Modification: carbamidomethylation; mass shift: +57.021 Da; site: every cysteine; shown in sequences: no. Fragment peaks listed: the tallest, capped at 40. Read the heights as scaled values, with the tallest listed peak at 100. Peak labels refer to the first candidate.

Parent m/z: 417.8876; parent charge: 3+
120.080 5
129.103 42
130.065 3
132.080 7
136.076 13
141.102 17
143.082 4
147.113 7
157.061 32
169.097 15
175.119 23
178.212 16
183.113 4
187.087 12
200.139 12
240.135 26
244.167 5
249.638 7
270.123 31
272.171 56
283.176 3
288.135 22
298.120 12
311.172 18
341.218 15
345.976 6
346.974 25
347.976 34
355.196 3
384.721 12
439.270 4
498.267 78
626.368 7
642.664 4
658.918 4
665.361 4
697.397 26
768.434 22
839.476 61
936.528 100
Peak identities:
- y1, 175.12
- y2, 272.17
- y4, 498.27
- y4(2+), 249.64
- y5, 626.37
- y6, 697.40
- y7, 768.43
- y7(2+), 384.72
- y8, 839.48
- y9, 936.53
- b2-H2O, 298.12
- a2, 288.14
- internal-PA-CO, 141.10
- internal-AA, 143.08
- internal-PA, 169.10
- internal-AK, 200.14
- internal-PAA, 240.14
- internal-PAAA, 311.17
- internal-KPE, 355.20
Proposed peptides:
  EWPAAAKPEPR, probability 99%
Elemental formula: C57H86N16O16 | Calculated monoisotopic mass: 1250.6408 Da | Precursor mass error: +0.2 ppm | Explained intensity: 65% | Cleavages seen: 8 of 10 | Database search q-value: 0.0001 | Organism: Trichoplusia ni | Precursor neutral mass: 1250.641 Da | Order not fixed by the main ion series: E1-W2, P8-E9

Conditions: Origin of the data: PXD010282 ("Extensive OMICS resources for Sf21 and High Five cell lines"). Species in the dataset: Spodoptera frugiperda and Trichoplusia ni. Sample conditions: strain: High Five; material: cells; extract: tryptic peptides, high pH reversed-phase prefractionated; method: MaxQuant Andromeda peak list, HCD FTMS. Proteins were proteolysed with trypsin. Note that fragments of known charge are reported as if singly charged.